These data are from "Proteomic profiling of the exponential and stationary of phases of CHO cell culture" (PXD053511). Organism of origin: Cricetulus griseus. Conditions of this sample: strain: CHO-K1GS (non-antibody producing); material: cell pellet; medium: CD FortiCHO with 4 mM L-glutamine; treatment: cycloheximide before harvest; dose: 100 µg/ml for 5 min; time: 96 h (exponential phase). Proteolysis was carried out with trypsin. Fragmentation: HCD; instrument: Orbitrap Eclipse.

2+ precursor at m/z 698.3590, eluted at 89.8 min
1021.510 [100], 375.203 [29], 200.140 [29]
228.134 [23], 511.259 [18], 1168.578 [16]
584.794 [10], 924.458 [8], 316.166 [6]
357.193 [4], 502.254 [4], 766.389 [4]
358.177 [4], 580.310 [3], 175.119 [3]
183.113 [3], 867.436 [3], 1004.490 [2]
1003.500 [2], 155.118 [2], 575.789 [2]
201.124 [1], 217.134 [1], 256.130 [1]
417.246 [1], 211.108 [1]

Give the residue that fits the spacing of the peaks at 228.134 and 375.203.
The peaks are 147.069 apart, matching phenylalanine (F) with residue mass 147.068.

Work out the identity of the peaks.
175.119 y1 +R
417.246 y3 +LE
580.310 y4 +Y
766.389 y5 +W
867.436 y6 +T
924.458 y7 +G
1021.510 y8 +P
511.259 y8^2
1168.578 y9 +F
584.794 y9^2
228.134 b2 +NL
375.203 b3 +F
1003.500 y8-18
1004.490 y8-17
502.254 y8-18^2
575.789 y9-18^2
211.108 b2-17
357.193 b3-18
358.177 b3-17
200.140 a2
256.130 int. PGT

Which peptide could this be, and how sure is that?
NLFPGTWYLER
How sure: very strong, 99%